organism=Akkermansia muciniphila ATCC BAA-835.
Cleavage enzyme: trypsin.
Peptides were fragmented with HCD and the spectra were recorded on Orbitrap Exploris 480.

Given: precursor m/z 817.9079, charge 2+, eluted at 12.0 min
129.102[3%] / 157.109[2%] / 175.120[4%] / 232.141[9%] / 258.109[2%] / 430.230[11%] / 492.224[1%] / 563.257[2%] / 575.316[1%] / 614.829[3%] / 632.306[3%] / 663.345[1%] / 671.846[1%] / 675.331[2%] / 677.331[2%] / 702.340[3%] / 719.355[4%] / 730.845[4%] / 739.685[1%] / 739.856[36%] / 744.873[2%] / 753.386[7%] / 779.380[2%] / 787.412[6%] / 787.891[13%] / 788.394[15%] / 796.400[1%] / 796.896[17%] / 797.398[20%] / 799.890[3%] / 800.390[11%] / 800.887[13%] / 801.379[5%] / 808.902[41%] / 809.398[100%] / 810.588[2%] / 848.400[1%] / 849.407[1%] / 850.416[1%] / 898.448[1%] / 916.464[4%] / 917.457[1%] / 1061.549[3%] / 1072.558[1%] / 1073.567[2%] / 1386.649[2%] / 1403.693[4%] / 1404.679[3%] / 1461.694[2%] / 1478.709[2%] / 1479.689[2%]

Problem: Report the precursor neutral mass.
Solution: 1633.801 Da, calculated as (m/z − 1.00728) × 2.

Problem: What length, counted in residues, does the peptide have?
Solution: The peptide is 13 residues long.

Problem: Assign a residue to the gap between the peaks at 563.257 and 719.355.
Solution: That is a gap of 156.098, so it matches arginine (R) (residue mass 156.101).

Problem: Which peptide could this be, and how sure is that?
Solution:
1. EYNRREPVVMEGR, probability 0.99

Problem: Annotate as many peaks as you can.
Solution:
* 157.109 = y1-H2O
* 175.120 = y1
* 232.141 = y2
* 492.224 = y4
* 563.257 = b4
* 614.829 = y10 2+
* 663.345 = y11-NH3 2+
* 702.340 = b11 2+
* 719.355 = b5
* 730.845 = b12 2+
* 744.873 = y12-NH3 2+
* 753.386 = y12 2+
* 787.412 = y7
* 808.902 = p-H2O 2+
* 809.398 = p-NH3 2+
* 848.400 = b6
* 898.448 = y8-H2O
* 916.464 = y8
* 1072.558 = y9
* 1073.567 = y9 isotope
* 1386.649 = b11-NH3